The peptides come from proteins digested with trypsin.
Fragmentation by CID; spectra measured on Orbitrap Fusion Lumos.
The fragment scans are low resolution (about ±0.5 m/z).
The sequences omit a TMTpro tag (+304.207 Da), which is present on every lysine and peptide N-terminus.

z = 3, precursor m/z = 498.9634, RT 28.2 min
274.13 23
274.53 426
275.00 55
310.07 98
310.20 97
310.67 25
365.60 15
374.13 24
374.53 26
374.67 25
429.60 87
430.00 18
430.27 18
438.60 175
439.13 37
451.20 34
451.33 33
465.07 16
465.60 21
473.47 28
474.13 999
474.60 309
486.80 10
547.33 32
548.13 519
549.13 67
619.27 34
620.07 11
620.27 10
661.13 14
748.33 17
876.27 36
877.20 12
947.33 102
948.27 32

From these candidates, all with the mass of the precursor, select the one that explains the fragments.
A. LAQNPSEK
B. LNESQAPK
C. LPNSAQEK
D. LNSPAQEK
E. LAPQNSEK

LNESQAPK, listed as B.

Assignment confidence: 95%
Ion assignments:
mz,ion
274.53,y(2)²⁺
310.07,y(3)²⁺
374.13,y(4)²⁺
429.60,b(5)-H2O²⁺
438.60,b(5)²⁺
451.20,y(1)
474.13,b(6)²⁺
548.13,y(2)
549.13,y(2)+i
619.27,y(3)
620.07,y(3)+i
748.33,b(4)
876.27,b(5)
877.20,b(5)+i
947.33,b(6)
948.27,b(6)+i